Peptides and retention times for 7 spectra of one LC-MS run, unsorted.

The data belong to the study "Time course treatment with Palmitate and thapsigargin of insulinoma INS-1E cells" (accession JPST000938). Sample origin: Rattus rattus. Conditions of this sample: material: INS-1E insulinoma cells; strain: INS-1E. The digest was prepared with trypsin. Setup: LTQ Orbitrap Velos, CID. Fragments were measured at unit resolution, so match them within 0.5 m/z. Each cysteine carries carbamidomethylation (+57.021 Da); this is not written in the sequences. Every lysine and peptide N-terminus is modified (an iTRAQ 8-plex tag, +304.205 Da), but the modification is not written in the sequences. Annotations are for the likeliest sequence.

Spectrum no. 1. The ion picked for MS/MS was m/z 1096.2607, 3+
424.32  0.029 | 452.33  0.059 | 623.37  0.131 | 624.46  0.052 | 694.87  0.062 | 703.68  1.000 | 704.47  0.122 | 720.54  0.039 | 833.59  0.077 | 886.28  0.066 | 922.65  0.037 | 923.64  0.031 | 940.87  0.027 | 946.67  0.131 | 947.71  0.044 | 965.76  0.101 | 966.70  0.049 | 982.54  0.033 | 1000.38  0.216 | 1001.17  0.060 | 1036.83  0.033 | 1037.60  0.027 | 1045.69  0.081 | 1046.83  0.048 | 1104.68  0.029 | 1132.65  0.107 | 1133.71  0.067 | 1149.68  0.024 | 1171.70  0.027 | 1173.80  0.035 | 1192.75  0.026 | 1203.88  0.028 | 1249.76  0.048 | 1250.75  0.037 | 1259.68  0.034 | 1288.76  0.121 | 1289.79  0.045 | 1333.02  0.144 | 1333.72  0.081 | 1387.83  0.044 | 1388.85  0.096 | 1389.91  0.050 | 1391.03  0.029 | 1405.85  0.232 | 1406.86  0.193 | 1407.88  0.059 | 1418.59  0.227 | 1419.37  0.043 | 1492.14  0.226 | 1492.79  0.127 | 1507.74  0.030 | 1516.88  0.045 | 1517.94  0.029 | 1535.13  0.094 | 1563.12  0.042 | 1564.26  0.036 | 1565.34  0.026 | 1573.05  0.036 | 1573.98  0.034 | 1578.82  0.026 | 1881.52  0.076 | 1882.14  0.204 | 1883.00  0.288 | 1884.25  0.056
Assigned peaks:
982.54,y8
1405.85,y12
703.68,y12^2
886.28,y15^2 +SYD
1000.38,y17^2 +VE
1333.02,y23^2
1418.59,y25^2 +GN
452.33,b1 +F
623.37,b3 +GN
720.54,b4 +P
946.67,b6 +LL
1045.69,b7 +V
1173.80,b8 +Q
1288.76,b9 +D
1516.88,b11 +VE
1882.14,b14 +SYD
1388.85,y12-NH3
1883.00,y16-NH3
424.32,a1
624.46,b3 isotope
947.71,b6 isotope
1046.83,b7 isotope
1289.79,b9 isotope
1406.86,y12 isotope
1517.94,b11 isotope
Interpretation: FGNPLLVQDVESYDPVLNPVLNREVR (0.99)
Recorded at 84.9 min

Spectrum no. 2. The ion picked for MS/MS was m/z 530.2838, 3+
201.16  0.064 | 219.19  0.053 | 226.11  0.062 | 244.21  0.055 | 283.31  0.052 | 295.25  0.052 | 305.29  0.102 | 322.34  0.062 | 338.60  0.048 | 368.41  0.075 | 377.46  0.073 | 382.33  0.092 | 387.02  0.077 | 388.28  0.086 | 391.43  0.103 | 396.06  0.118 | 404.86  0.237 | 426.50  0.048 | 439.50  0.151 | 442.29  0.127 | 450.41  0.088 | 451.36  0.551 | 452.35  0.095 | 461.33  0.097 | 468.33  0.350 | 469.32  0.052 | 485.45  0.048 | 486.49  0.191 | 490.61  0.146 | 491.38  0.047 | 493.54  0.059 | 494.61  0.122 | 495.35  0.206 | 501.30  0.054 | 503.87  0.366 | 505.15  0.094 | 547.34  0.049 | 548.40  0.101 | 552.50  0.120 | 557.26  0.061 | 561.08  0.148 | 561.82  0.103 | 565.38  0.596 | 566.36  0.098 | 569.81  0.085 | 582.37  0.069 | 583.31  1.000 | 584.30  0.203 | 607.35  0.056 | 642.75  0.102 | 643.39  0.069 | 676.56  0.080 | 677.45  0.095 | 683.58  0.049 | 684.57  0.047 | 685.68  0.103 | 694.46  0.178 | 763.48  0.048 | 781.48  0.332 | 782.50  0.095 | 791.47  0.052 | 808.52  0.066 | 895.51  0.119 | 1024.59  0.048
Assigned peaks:
451.36,y1 +K
565.38,y2 +N
694.46,y3 +E
808.52,y4 +N
404.86,y4^2
503.87,y6^2 +PT
468.33,b1 +Y
583.31,b2 +D
781.48,b4 +PT
391.43,b4^2
895.51,b5 +N
1024.59,b6 +E
569.81,b7^2 +N
547.34,y2-H2O
548.40,y2-NH3
677.45,y3-NH3
791.47,y4-NH3
552.50,y7-H2O^2
763.48,b4-H2O
382.33,b4-H2O^2
439.50,b5-H2O^2
452.35,y1 isotope
469.32,b1 isotope
566.36,y2 isotope
584.30,b2 isotope
782.50,b4 isotope
Interpretation: YDPTNENK (0.99)
Recorded at 15.9 min

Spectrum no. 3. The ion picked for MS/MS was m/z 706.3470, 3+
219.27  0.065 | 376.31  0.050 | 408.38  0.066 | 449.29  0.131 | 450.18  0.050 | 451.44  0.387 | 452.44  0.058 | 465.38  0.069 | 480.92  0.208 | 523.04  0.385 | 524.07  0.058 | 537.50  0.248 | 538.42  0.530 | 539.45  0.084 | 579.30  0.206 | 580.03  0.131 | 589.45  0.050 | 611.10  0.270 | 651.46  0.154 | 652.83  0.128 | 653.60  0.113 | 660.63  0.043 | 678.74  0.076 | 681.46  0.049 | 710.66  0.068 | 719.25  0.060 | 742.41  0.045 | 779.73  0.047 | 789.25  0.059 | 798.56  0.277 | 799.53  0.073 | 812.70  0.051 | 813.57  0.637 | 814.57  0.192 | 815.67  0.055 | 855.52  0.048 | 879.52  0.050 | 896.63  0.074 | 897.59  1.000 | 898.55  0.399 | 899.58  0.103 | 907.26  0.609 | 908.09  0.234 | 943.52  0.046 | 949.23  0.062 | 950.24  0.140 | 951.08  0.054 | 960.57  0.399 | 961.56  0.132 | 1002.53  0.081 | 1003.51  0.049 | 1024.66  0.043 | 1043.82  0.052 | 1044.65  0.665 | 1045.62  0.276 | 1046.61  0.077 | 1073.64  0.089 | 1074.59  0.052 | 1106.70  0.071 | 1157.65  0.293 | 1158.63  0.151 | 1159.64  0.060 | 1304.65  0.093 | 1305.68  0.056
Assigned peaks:
451.44,y1 +K
538.42,y2 +S
813.57,y4 +DC
960.57,y5 +M[Oxidation]
480.92,y5^2
1073.64,y6 +L
537.50,y6^2
611.10,y7^2 +F
660.63,y8^2 +V
465.38,b1 +C
651.46,b3 +GE
897.59,b5 +FV
1044.65,b6 +F
523.04,b6^2
1157.65,b7 +L
579.30,b7^2
1304.65,b8 +M[Oxidation]
652.83,b8^2
710.66,b9^2 +D
681.46,y3-NH3
943.52,y5-NH3
879.52,b5-H2O
798.56,b4 or y10^2
452.44,y1 isotope
539.45,y2 isotope
814.57,y4 isotope
898.55,b5 isotope
961.56,y5 isotope
1045.62,b6 isotope
1074.59,y6 isotope
1158.63,b7 isotope
1305.68,b8 isotope
Interpretation: CGEFVFLM[Oxidation]DCSK (0.99)
Recorded at 67.2 min

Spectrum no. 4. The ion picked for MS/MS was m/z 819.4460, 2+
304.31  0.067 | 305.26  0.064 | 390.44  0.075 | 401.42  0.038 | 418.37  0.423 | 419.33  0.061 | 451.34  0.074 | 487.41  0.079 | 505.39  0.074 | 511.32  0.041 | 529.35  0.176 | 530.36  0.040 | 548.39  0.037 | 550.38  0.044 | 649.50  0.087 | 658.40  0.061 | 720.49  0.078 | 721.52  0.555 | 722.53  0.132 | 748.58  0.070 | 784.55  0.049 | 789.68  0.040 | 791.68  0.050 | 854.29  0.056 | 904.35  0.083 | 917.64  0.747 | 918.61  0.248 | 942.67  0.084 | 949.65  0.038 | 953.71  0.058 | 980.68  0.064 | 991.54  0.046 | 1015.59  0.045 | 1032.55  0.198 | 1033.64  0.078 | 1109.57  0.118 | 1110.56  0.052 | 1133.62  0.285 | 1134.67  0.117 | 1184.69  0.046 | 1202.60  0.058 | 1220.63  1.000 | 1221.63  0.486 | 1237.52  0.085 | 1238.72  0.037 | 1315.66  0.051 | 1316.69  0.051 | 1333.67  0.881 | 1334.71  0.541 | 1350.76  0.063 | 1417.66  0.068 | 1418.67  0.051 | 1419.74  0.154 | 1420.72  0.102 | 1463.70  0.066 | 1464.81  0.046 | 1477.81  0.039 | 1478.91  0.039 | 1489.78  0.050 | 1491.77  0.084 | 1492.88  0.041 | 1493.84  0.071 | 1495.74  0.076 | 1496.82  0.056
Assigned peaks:
401.42,y3 +ILR
529.35,y4 +Q
658.40,y5 +E
917.64,y7 +VC
1032.55,y8 +D
1133.62,y9 +T
1220.63,y10 +S
418.37,b1 +L
505.39,b2 +S
721.52,b4 +TD
1109.57,b7 +VCE
1237.52,b8 +Q
1350.76,b9 +I
1463.70,b10 +L
511.32,y4-H2O
1015.59,y8-NH3
1202.60,y10-H2O
487.41,b2-H2O
1333.67,b9-NH3
390.44,a1
419.33,b1 isotope
530.36,y4 isotope
722.53,b4 isotope
918.61,y7 isotope
1033.64,y8 isotope
1110.56,b7 isotope
1134.67,y9 isotope
1221.63,y10 isotope
1238.72,b8 isotope
1334.71,b9-NH3 isotope
1464.81,b10 isotope
Interpretation: LSTDVCEQILR (0.99)
Recorded at 64.7 min

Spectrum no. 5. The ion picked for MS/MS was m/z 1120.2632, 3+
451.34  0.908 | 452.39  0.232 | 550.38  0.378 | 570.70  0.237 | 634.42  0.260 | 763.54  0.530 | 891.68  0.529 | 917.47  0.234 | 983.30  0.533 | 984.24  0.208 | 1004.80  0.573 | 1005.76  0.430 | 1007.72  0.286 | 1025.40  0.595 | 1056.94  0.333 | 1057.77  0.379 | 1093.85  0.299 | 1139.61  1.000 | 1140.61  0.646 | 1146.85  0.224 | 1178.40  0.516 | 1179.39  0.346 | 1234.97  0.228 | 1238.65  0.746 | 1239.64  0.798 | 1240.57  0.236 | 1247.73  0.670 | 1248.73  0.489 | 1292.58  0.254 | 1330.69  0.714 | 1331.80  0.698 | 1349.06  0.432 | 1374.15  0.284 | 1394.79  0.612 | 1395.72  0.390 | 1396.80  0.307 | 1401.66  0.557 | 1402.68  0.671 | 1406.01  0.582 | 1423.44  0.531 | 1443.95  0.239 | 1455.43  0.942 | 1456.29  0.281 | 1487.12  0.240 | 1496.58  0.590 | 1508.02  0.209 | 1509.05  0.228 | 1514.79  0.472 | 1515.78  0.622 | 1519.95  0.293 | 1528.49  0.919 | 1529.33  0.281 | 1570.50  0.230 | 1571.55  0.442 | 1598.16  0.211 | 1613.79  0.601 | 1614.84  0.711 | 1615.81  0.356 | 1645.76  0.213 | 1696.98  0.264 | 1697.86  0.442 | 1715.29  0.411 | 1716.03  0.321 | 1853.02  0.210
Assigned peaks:
451.34,y1 +K
550.38,y2 +V
891.68,y5 +NNI
1004.80,y6 +L
1247.73,y9 +GAD
1394.79,y10 +M[Oxidation]
1508.02,y11 +L
634.42,b3 +SLE
763.54,b4 +E
1139.61,b7 +FND
1238.65,b8 +V
1401.66,b9 +Y
1514.79,b10 +L
1613.79,b11 +V
983.30,b14^2 +THL
1056.94,b15^2 +M[Oxidation]
1178.40,b18^2 +GAD
1234.97,b19^2 +L
1349.06,b21^2 +NN
1696.98,b12-H2O
917.47,b13-H2O^2
452.39,y1 isotope
1005.76,y6 isotope
1140.61,b7 isotope
1248.73,y9 isotope
1395.72,y10 isotope
1509.05,y11 isotope
1614.84,b11 isotope
Interpretation: SLEEFNDVYLVTHLM[Oxidation]GADLNNIVK (0.99)
Recorded at 82.1 min

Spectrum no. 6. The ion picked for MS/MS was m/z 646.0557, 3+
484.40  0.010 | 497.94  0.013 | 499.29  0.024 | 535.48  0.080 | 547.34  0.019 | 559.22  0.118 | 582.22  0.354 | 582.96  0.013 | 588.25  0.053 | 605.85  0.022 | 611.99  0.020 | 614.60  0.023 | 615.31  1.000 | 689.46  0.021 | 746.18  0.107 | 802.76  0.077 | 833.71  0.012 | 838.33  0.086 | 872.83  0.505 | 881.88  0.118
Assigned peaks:
559.22,y6
582.22,b5^2
689.46,b7^2 +DV
746.18,b8^2 +I
802.76,b9^2 +L
838.33,b10^2 +A
881.88,b11^2 +S
872.83,b11-H2O^2 or y9
Interpretation: EKTPVDVILASVG (0.99)
Recorded at 81.9 min

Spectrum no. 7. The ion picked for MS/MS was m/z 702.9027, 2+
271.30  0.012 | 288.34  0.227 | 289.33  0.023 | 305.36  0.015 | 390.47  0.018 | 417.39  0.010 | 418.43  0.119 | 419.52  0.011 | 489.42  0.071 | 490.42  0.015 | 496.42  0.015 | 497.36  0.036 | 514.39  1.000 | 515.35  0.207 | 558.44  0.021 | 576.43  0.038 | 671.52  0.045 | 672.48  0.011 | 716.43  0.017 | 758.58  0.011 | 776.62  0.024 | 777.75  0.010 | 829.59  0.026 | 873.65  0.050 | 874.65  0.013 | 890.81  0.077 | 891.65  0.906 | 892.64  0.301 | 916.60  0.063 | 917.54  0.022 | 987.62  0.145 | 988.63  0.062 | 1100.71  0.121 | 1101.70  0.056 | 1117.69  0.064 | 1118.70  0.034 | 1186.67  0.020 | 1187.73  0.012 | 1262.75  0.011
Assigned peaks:
288.34,y2 +LR
417.39,y3 +E
514.39,y4 +P
829.59,y7 +LSD
916.60,y8 +S
987.62,y9 +A
418.43,b1 +L
489.42,b2 +A
576.43,b3 +S
776.62,b5 +LS
891.65,b6 +D
988.63,b7 +P
1117.69,b8 +E
497.36,y4-NH3
558.44,b3-H2O
671.52,b4-H2O
758.58,b5-H2O
873.65,b6-H2O
1100.71,b8-NH3
419.52,b1 isotope
490.42,b2 isotope
515.35,y4 isotope
672.48,b4-H2O isotope
777.75,b5 isotope
874.65,b6-H2O isotope
892.64,b6 isotope
917.54,y8 isotope
1101.70,b8-NH3 isotope
1118.70,b8 isotope
Interpretation: LASLSDPELR (0.99)
Recorded at 63.5 min